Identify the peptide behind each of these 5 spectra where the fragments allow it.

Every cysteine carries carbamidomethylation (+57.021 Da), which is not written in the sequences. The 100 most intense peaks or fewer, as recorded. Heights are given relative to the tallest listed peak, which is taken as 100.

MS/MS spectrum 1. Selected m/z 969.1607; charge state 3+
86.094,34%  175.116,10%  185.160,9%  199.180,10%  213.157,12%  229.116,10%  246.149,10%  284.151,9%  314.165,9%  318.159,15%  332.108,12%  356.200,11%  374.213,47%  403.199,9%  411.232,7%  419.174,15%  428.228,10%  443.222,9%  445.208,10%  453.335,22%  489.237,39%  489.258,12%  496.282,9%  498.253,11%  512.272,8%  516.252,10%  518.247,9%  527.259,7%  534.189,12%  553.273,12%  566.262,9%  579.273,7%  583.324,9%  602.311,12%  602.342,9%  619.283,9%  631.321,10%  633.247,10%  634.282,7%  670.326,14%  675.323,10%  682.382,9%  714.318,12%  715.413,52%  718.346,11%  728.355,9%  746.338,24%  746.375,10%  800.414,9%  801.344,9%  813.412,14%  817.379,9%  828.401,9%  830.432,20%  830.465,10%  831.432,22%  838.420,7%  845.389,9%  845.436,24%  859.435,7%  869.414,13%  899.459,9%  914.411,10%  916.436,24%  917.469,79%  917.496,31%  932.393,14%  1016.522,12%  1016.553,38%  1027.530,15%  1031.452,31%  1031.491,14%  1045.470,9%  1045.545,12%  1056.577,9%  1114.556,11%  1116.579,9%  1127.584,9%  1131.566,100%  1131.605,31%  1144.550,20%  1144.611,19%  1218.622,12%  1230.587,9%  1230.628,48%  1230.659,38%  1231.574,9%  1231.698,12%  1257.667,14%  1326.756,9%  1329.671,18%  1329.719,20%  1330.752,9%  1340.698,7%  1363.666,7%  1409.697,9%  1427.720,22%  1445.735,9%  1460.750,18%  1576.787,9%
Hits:
1. VLDDTMAVADILTSMVVDVSDLLDQAR: 99%
Molecular formula: C123H209N31O45S2
Calculated mass: 2904.4460 Da
Mass error: +4.9 ppm
Intensity explained: 47%
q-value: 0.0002
Assignments: 1131.566 y10, 917.469 y8, 715.413 y6, 1230.628 y11, 374.213 y3, 489.237 y4, 86.094 imm(L/I), 1031.452 b10, 746.338 b7, 916.436 b9, 1427.720 b14-H2O, 1144.550 b11, 830.432 y7, 1329.719 y12, 1460.750 y13, 813.412 y7-NH3, 213.157 b2, 332.108 int(DDT), 1016.522 y9, 1114.556 y10-NH3, 718.346 a7, 229.116 int(LD), 175.116 y1, 445.208 int(MVVD), 403.199 int(TMAV), 1445.735 b14, 443.222 b4, 845.389 b8, 899.459 y8-H2O, 1576.787 b15, 1340.698 b13-H2O

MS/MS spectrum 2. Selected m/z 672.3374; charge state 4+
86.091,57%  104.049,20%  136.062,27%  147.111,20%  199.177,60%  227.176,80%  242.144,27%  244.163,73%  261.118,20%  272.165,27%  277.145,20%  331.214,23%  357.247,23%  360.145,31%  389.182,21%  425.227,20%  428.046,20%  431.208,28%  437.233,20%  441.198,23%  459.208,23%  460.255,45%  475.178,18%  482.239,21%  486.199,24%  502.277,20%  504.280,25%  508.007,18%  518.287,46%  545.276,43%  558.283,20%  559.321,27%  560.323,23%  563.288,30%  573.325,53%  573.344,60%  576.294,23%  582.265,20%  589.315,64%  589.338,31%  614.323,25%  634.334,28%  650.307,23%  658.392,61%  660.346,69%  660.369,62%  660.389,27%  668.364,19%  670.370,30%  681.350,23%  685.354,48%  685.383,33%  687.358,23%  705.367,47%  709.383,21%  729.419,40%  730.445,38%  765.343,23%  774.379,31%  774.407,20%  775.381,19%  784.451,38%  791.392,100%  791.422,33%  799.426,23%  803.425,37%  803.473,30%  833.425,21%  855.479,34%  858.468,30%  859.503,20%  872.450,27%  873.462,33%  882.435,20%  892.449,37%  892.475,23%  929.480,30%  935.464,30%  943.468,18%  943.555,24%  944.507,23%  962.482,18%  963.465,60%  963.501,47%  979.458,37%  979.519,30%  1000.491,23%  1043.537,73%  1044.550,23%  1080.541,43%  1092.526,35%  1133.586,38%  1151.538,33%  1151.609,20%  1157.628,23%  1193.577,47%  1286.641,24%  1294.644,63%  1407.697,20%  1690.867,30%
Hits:
1. SALQYAASVAGLM(+15.99)ITTECMVTDLPK: 99%
Molecular formula: C115H192N28O39S3
Calculated mass: 2685.3064 Da
Mass error: +5.3 ppm
Intensity explained: 21%
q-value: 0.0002
Assignments: 244.163 y2, 963.465 y8, 573.325 y5, 705.367 b7, 1193.577 y10, 545.276 b5-H2O, 803.425 y7, 1092.526 y9, 873.462 b9-H2O, 774.379 b8-H2O, 563.288 b5, 634.334 b6, 272.165 b3, 357.247 y3, 687.358 b7-H2O, 482.239 y8^2, 1407.697 y12, 147.111 y1, 775.381 b8-H2O isotope, 962.482 b10

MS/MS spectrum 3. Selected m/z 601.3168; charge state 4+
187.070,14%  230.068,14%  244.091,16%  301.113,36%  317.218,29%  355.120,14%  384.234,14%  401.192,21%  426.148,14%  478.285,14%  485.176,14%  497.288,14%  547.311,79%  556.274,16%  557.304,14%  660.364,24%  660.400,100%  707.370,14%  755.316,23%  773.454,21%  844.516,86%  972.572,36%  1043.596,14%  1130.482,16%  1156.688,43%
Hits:
1. ANDAAGDGTTTATVLAQAIITEGLK: 90%
Molecular formula: C101H172N28O39
Calculated mass: 2401.2336 Da
Mass error: +1.8 ppm
Intensity explained: 71%
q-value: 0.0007
Assignments: 660.400 y6, 844.516 y8, 547.311 y5, 1156.688 y11, 301.113 b3, 972.572 y9, 317.218 y3, 244.091 int(AGD), 1130.482 b13-NH3, 355.120 b4-NH3, 187.070 int(DA), 478.285 y9-NH3^2, 1043.596 y10

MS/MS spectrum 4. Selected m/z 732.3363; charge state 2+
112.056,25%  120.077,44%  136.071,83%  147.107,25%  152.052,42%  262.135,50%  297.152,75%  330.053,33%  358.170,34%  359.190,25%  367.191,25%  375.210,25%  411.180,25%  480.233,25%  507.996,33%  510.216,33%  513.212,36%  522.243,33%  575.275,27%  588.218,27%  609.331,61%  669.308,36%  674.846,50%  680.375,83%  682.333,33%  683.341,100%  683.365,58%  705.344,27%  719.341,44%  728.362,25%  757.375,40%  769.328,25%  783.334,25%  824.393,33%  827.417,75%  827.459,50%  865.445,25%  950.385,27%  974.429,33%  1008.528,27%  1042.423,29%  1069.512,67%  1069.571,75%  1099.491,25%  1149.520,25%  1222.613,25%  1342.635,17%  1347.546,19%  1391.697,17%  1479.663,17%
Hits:
1. S(+79.97)LNNQFASFIDK: 90%
Molecular formula: C62H95N16O23P
Calculated mass: 1462.6494 Da
Mass error: +5.9 ppm
Intensity explained: 21%
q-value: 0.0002
Assignments: 683.341 prec-H3PO4^2, 297.152 b3-H3PO4, 827.417 y7, 1069.512 y9, 262.135 y2, 120.077 imm(F)

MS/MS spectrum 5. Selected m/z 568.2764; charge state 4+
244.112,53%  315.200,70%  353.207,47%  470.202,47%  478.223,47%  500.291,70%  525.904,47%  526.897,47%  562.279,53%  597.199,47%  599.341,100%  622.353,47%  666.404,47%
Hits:
1. TTPSIIAY(+79.97)TQDGETLVGQPAK: 25%
2. TT(+79.97)PSIIAYTQDGETLVGQPAK: 20%
3. TTPS(+79.97)IIAYTQDGETLVGQPAK: 10%
Localization is not certain.
Assignments for the leading candidate: 599.341 y6, 315.200 y3, 500.291 y5

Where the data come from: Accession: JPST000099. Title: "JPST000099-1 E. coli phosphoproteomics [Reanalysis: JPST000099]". Sample source (organism): Escherichia coli. Enzyme used for proteolysis: trypsin. Instrument | TripleTOF 5600.